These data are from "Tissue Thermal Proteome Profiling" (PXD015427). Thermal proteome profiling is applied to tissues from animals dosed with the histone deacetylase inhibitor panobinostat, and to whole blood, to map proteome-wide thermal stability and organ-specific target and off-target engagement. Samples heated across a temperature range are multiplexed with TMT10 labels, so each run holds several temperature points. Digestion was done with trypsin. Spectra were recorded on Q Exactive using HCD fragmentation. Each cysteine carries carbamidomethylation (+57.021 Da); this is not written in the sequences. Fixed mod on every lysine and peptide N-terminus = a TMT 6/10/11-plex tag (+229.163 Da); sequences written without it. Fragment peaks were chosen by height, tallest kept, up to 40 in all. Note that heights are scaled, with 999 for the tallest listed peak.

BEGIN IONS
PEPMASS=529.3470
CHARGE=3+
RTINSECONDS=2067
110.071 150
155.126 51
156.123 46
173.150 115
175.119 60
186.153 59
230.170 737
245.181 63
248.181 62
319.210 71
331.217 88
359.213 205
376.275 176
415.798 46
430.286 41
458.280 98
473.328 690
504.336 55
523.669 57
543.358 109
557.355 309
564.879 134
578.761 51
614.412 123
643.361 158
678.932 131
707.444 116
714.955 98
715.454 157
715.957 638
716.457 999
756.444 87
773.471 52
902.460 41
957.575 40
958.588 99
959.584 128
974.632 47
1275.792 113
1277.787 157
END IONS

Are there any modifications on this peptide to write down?
The answer is no.

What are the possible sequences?
EVANLKPK
P(correct): 0.99

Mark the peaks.
230.17 = intact tag | 473.33 = y2 | 557.36 = b6^2+ | 359.21 = b1 | 376.28 = y1 | 643.36 = b4 | 564.88 = y6^2+ | 614.41 = y7^2+ | 458.28 = b2 | 331.22 = a1 | 756.44 = b5 | 523.67 = parent-NH3^3+ | 415.80 = y3^2+ | 430.29 = a2

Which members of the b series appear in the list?
b1, b2, b4, b5 and b6.

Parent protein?
Transcription elongation factor SPT5 (Supt5h, A0A8I5ZR84), residues 268 to 275.

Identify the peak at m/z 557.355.
The peak at m/z 557.355 belongs to b6^2+, i.e. the first 6 residues (EVANLK), charge 2+.